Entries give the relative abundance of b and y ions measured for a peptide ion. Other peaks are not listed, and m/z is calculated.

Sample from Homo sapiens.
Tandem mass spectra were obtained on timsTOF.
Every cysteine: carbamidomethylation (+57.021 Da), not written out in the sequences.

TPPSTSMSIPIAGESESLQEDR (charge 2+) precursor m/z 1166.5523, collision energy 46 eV
    1430.676 <18%> y13
    1240.624 <23%> b13
    1112.566 <71%> b11
    902.429 <38%> b9
    702.313 <60%> b7
    383.193 <100%> b4
    290.146 <50%> y2

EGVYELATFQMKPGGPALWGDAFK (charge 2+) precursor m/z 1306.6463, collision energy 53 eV
    1397.677 <40%> b12
    1269.582 <73%> b11
    1215.616 <79%> y12
    723.346 <100%> y6
    537.267 <53%> y5
    480.245 <84%> y4
    365.218 <97%> y3

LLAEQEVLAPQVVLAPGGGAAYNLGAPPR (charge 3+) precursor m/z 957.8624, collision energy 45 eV
    1297.665 <43%> y14
    1291.726 <26%> b12
    1192.657 <37%> b11
    1086.569 <35%> y11
    967.546 <40%> b9
    958.510 <54%> y9
    896.509 <38%> b8
    741.397 <53%> y16^2+
    724.410 <92%> y7
    684.855 <62%> y15^2+
    649.336 <100%> y14^2+
    369.224 <54%> y3